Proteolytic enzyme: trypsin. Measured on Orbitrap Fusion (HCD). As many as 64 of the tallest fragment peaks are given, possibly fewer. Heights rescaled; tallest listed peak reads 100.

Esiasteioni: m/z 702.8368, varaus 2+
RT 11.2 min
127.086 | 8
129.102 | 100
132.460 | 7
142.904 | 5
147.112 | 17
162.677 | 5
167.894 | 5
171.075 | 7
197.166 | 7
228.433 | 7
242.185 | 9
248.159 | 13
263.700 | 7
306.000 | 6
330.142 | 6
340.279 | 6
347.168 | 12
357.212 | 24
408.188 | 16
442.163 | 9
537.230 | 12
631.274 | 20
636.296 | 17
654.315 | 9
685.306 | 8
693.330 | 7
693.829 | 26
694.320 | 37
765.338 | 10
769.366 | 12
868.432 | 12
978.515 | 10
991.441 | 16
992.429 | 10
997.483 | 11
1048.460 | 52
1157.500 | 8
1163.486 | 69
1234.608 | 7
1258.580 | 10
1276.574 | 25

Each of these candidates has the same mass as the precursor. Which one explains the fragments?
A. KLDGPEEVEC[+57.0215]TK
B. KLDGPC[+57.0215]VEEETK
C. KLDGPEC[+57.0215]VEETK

A, sequence KLDGPEEVEC[+57.0215]TK. Tally of matched b and y ions: 17 for A, 10 for B and 11 for C.

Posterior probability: 99%
Identified fragments: 129.102 -> y1-H2O+, 1163.486 -> y10+, 1048.460 -> y9+, 694.320 -> p-NH3++, 693.829 -> p-H2O++, 1276.574 -> y11+, 357.212 -> b3+, 636.296 -> y5+, 147.112 -> y1+, 991.441 -> y8+, 408.188 -> y3+, 248.159 -> y2+, 769.366 -> b7+, 868.432 -> b8+, 537.230 -> y4+, 997.483 -> b9+, 765.338 -> y6+, 1258.580 -> b11+, 242.185 -> b2+, 1157.500 -> b10+